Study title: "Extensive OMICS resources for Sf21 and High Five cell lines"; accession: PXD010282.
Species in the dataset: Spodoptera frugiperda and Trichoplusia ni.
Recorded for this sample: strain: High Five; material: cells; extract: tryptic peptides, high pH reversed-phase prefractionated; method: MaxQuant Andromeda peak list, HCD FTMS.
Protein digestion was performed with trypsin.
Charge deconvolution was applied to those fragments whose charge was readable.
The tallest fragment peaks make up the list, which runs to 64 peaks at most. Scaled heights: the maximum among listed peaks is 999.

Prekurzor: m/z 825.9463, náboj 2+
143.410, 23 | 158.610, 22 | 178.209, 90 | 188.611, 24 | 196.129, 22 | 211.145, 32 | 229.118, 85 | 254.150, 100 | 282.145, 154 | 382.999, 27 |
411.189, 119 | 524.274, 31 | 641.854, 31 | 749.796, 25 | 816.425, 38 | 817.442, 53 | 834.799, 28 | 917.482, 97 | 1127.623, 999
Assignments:
- 816.425: y_6
- 917.482: y_7
- 1127.623: y_9
- 282.145: b_3
- 411.189: b_4
- 524.274: b_5
- 254.150: a_3
- 817.442: p-NH3^2
- 211.145: internal LP
- 229.118: internal VE
Putative peptide: [-18.0106]-EAVELPLTHVELYR (about even)
Precursor neutral mass: 1649.878 Da